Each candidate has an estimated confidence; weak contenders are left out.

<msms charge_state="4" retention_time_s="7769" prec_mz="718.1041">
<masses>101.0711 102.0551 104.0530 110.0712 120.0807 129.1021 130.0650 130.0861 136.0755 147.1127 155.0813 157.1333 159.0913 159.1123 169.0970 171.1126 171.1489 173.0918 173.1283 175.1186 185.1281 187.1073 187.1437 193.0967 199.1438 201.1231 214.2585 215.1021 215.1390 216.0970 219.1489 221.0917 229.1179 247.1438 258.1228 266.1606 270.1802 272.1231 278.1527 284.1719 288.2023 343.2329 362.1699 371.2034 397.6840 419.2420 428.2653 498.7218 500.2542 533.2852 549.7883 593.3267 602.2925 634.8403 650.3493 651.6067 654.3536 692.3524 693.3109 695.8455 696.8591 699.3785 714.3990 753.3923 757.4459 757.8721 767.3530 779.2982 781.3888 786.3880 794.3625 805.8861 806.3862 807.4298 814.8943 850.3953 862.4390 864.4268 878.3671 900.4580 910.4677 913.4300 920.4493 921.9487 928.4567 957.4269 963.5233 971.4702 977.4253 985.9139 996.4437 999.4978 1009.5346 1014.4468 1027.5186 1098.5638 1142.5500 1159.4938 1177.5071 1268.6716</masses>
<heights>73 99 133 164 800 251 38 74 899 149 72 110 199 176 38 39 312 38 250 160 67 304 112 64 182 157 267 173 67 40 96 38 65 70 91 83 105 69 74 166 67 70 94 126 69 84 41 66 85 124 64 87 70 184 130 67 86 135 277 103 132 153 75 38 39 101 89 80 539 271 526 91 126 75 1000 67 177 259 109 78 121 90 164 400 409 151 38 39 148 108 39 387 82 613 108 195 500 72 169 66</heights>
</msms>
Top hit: KITSYGMFVDVGGMDGLVHYSQISHK (almost certain, 99%)
Mods: none | Chemical formula: C128H197N33O38S2 | Precursor error: -2.3 ppm | Explained intensity: 63% | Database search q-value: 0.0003 | Neutral mass: 2868.387 Da | Order taken from the database: K1-T3, S4-Y5, G16-L17, S21-I23
Peak annotations: 814.8943 is y(15) 2+, 136.0755 is immonium Y, 120.0807 is immonium F, 781.3888 is b(7), 1142.5500 is b(10), 928.4567 is b(8), 921.9487 is y(17) 2+, 999.4978 is y(8), 187.1073 is int VD-CO, 786.3880 is y(14) 2+, 864.4268 is y(16) 2+, 129.1021 is y(1)-H2O, 173.1283 is int IS-CO, 1098.5638 is y(9), 634.8403 is y(11) 2+, 862.4390 is y(7), 215.1021 is int VD, 284.1719 is y(2), 110.0712 is immonium H, 201.1231 is int IS, 699.3785 is y(6), 147.1127 is y(1), 692.3524 is y(12) 2+, 104.0530 is immonium M, 650.3493 is b(6), 371.2034 is y(3), 806.3862 is y(15)-NH3 2+, 187.1437 is int IT-CO, 1027.5186 is b(9), 757.8721 is y(13) 2+, 219.1489 is int FV-CO, 362.1699 is int FVD, 805.8861 is y(15)-H2O 2+, 913.4300 is y(17)-NH3 2+, 593.3267 is b(5), 500.2542 is y(8) 2+, 266.1606 is y(2)-H2O, 900.4580 is a(8), 130.0861 is y(1)-NH3, 101.0711 is immonium Q, 343.2329 is b(3), 247.1438 is int FV, 272.1231 is int DVG, 215.1390 is int IT, 1268.6716 is y(11), 193.0967 is int YG-CO, 549.7883 is y(9) 2+, 216.0970 is int SQ, 971.4702 is y(18) 2+, 171.1126 is int GL, 221.0917 is int YG, 753.3923 is a(7)
Further peaks fit a co-eluting peptide: VVAWYDNEYGYTC(cam)NMLR, 3+, precursor 718.65. Ions: 175.1186 is y(1), 199.1438 is b(2), 270.1802 is b(3), 288.2023 is y(2), 419.2420 is y(3), 533.2852 is y(4), 693.3109 is y(5), 794.3625 is y(6), 957.4269 is y(7), 1014.4468 is y(8), 1177.5071 is y(9)

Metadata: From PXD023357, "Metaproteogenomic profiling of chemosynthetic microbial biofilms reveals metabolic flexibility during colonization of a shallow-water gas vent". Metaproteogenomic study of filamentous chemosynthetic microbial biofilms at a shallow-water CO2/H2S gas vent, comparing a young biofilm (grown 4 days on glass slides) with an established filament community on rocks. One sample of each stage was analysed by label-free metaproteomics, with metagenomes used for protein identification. Sample details: organism: microbial mat metagenome (Epsilon- and Gammaproteobacteria); material: filamentous microbial biofilm; setting: shallow-water marine gas vent, about 3 m depth; extract: total protein, Laemmli buffer and urea, in-gel trypsin digest; method: label-free nanoLC-MS/MS, C18, Q Exactive HF, data-dependent acquisition. Digested with trypsin.